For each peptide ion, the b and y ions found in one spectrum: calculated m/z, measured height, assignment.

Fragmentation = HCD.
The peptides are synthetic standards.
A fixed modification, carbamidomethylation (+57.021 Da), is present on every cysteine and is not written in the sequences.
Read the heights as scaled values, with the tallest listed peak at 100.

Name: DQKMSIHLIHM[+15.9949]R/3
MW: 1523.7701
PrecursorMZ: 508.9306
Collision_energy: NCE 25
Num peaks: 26
175.12 3 y1
230.11 3 y3²⁺
244.09 35 b2
286.65 3 y4²⁺
322.15 5 y2
343.19 14 y5²⁺
372.19 2 b3
411.72 19 y6²⁺
420.71 43 b7²⁺
459.21 29 y3
468.27 4 y7²⁺
477.25 28 b8²⁺
511.78 27 y8²⁺
533.79 8 b9²⁺
572.30 39 y4
577.30 54 y9²⁺
590.26 3 b5
602.32 3 b10²⁺
641.35 100 y10²⁺
675.84 1 b11²⁺
685.38 25 y5
703.34 8 b6
705.38 1 y11²⁺
822.44 3 y6
840.40 7 b7
953.49 1 b8

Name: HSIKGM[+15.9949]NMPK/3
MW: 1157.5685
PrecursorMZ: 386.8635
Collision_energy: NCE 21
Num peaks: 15
147.11 27 y1
225.10 17 b2
244.17 44 y2
262.15 2 b5²⁺
338.18 8 b3
347.16 2 y6²⁺
392.69 35 b7²⁺
411.20 23 y7²⁺
458.21 55 b8²⁺
467.75 21 y8²⁺
489.25 6 y4
506.74 30 b9²⁺
511.26 100 y9²⁺
693.31 14 y6
821.40 6 y7

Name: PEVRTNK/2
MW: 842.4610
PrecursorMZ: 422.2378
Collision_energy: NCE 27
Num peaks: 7
147.11 86 y1
227.10 88 b2
261.16 36 y2
309.19 24 y5²⁺
617.37 97 y5
697.36 33 b6
746.42 100 y6